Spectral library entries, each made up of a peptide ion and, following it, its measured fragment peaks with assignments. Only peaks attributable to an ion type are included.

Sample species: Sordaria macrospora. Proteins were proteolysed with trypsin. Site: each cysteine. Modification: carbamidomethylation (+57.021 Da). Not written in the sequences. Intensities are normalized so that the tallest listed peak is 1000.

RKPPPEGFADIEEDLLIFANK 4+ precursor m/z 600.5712
[199.1816,83] LL-CO internal
[201.1238,62] DI-CO internal
[227.0666,69] ED-H2O internal
[227.1740,70] LL internal
[229.1182,71] DI internal
[243.1342,27] IE internal
[245.0772,71] ED internal
[261.1569,243] y2
[285.2022,121] b2
[332.1926,181] y3
[333.1561,25] FAN internal
[462.2320,43] y4-NH3
[479.2599,433] y4
[490.7667,24] b9++
[592.3439,531] y5
[705.4258,461] y6
[818.5133,87] y7
[909.4883,28] b8
[933.5347,95] y8
[1062.5820,75] y9
[1095.5525,1000] b10
[1208.6390,282] b11
[1337.6820,288] b12
[1466.7141,54] b13
[1581.7563,694] b14
[1694.8246,115] b15
Probability: 99%

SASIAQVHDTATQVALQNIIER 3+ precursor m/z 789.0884
[175.1190,144] y1
[200.1394,38] QV-CO internal
[228.0979,87] b3-H2O
[228.1328,35] QV internal
[230.1133,78] TQ internal
[246.1086,83] b3
[304.1618,102] y2
[313.1871,69] IAQ internal
[341.1794,96] b4-H2O
[356.1932,40] LQN internal
[412.2176,34] b5-H2O
[417.2451,156] y3
[530.3278,68] y4
[644.3721,387] y5
[755.4082,118] y6-NH3
[772.4285,546] y6
[885.5146,741] y7
[939.5226,45] y8-NH3
[956.5533,1000] y8
[1010.4796,94] b10
[1055.6177,344] y9
[1063.5146,94] b11-H2O
[1081.5256,135] b11
[1164.5608,211] b12-H2O
[1182.5601,64] b12
[1292.6202,49] b13-H2O
[1310.6245,66] b13
[1480.7286,42] b15
Probability: 99%